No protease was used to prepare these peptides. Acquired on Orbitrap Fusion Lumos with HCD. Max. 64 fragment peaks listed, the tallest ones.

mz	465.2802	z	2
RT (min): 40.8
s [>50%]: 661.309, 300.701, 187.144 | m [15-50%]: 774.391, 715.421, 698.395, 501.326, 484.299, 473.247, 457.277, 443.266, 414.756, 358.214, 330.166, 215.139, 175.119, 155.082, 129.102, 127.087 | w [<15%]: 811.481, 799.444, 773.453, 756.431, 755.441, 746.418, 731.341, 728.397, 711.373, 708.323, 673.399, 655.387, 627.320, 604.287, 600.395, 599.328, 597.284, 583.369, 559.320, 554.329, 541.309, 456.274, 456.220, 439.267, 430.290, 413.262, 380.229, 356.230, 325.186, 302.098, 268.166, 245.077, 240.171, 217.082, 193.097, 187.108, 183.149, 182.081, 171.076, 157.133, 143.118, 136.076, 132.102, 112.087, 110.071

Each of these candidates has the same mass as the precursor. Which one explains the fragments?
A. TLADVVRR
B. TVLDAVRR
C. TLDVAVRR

C, i.e. TLDVAVRR. Per candidate, the matched b and y ions number 7 for A, 5 for B and 11 for C.

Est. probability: 99%
Peak annotations: 112.09 Imm-R-NH3 | 175.12 y1 | 187.14 a2 | 215.14 b2 | 300.70 y5 2+ | 330.17 b3 | 358.21 y6 2+ | 413.26 y3-NH3 | 414.76 y7 2+ | 430.29 y3 | 456.27 precursor-H2O 2+ | 484.30 y4-NH3 | 501.33 y4 | 583.37 y5-NH3 | 600.40 y5 | 698.40 y6-NH3 | 715.42 y6 | 755.44 b7 | 811.48 y7-NH3